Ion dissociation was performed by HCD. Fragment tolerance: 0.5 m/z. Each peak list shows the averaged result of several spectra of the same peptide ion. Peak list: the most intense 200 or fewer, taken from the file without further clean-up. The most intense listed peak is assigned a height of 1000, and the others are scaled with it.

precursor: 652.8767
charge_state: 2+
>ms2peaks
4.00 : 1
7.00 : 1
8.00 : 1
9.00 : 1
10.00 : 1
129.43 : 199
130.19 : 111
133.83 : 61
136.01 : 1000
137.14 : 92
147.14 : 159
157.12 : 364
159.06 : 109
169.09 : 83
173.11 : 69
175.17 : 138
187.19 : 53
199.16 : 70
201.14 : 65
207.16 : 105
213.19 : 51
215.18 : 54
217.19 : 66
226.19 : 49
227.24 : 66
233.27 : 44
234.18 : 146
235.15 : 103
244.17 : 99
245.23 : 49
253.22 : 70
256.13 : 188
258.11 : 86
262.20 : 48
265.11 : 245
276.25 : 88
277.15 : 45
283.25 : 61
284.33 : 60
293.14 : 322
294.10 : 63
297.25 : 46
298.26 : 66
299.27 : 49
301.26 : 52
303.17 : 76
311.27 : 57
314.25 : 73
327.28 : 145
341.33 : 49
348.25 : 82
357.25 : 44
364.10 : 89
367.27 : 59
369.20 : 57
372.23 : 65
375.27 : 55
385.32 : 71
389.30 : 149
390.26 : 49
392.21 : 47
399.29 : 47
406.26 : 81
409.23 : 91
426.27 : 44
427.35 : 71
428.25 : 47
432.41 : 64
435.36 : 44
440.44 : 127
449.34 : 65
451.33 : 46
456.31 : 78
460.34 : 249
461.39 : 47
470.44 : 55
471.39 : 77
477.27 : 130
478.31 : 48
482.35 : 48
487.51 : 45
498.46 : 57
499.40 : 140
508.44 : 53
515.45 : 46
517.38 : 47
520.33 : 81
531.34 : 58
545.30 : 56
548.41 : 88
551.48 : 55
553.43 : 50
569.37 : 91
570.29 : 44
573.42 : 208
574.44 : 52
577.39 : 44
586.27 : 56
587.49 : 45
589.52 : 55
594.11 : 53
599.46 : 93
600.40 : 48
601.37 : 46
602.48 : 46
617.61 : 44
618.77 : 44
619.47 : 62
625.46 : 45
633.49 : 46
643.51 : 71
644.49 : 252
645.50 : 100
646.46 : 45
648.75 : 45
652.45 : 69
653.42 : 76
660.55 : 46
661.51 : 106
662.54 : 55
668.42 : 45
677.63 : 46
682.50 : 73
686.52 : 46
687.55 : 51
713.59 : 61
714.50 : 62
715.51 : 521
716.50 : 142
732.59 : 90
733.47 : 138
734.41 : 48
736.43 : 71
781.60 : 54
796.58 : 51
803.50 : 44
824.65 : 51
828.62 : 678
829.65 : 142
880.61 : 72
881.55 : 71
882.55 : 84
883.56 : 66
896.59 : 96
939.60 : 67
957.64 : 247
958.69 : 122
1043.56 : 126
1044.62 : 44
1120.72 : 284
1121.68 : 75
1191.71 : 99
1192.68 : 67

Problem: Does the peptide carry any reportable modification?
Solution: No, nothing to report.

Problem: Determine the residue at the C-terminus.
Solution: It is lysine (K).

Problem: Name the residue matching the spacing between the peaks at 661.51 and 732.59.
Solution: For a gap of 71.08, the match is alanine (A), with residue mass 71.04.

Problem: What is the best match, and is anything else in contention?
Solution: LAYELAAIALEK, probability 0.99

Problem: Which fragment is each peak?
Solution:
136.01 → immonium Y
828.62 → y8
715.51 → y7
157.12 → a2
1120.72 → y10
644.49 → y6
460.34 → y4
957.64 → y9
573.42 → y5
147.14 → y1
389.30 → y3
716.50 → y7+i
829.65 → y8+i
477.27 → b4
958.69 → y9+i
661.51 → b6
645.50 → y6+i
1191.71 → y11
732.59 → b7
276.25 → y2
258.11 → y2-H2O
348.25 → b3
1121.68 → y10+i
939.60 → y9-H2O
1192.68 → y11+i
372.23 → y3-NH3
449.34 → a4
714.50 → b7-H2O
662.54 → b6+i
574.44 → y5+i
390.26 → y3+i
478.31 → b4+i
461.39 → y4+i

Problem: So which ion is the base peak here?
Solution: m/z: 136.01 | Ion: immonium Y | Description: the immonium ion of tyrosine

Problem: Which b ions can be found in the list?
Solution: b3, b4, b6 and b7.

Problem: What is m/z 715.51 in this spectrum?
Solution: Peak m/z 715.51 -> y7: the last 7 residues (AAIALEK), charge 1+.

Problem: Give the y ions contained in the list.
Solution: y1, y2, y3, y4, y5, y6, y7, y8, y9, y10 and y11.